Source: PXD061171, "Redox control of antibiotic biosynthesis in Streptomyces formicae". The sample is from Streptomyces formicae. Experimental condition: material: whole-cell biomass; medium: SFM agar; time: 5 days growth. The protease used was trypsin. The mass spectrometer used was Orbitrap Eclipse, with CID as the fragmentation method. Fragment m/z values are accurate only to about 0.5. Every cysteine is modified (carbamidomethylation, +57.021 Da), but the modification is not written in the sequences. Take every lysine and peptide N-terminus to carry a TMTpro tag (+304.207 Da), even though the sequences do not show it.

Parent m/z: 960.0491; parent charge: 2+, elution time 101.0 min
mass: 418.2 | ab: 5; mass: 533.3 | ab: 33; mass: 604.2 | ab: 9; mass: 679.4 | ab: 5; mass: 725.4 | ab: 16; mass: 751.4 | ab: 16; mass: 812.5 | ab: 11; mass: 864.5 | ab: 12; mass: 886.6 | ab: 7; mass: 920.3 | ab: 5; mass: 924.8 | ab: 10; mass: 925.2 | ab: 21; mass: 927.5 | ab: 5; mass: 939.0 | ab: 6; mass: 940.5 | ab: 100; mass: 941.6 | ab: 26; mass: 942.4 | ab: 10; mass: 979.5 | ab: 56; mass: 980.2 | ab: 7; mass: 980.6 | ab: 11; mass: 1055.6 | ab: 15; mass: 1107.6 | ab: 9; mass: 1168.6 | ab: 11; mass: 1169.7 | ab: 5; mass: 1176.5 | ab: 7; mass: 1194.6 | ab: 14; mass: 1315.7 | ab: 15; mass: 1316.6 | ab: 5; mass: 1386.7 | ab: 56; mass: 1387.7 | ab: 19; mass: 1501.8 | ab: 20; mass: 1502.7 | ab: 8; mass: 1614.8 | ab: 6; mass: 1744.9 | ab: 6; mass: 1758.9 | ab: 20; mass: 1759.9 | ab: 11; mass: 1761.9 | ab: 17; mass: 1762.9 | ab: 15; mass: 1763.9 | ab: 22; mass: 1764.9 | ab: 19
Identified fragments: 418.2 b1, 533.3 b2, 604.2 b3, 725.4 y6, 751.4 b4, 812.5 y7, 864.5 b5, 940.5 y9, 941.6 y9+i, 979.5 b6, 1055.6 y10, 1107.6 b8, 1168.6 y11, 1169.7 y11+i, 1176.5 b9-18, 1194.6 b9, 1315.7 y12, 1316.6 y12+i, 1386.7 y13, 1387.7 y13+i, 1501.8 y14, 1502.7 y14+i, 1614.8 b13-17, 1744.9 b14
Suggested sequence: LDAFLDGASPVQILR [high, 99%]
PTMs: only the fixed ones | Molecular formula: C81[13C]7H144N20[15N]2O25 | Calculated monoisotopic mass: 1918.0849 Da | Intensity explained: 72% | Cleavages seen: 9 of 14 | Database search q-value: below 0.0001 | From protein: D-lactate dehydrogenase (cytochrome) (KY5_0520, A0A291Q206) | Protein positions: 258-272 | Measured neutral mass: 1918.084 Da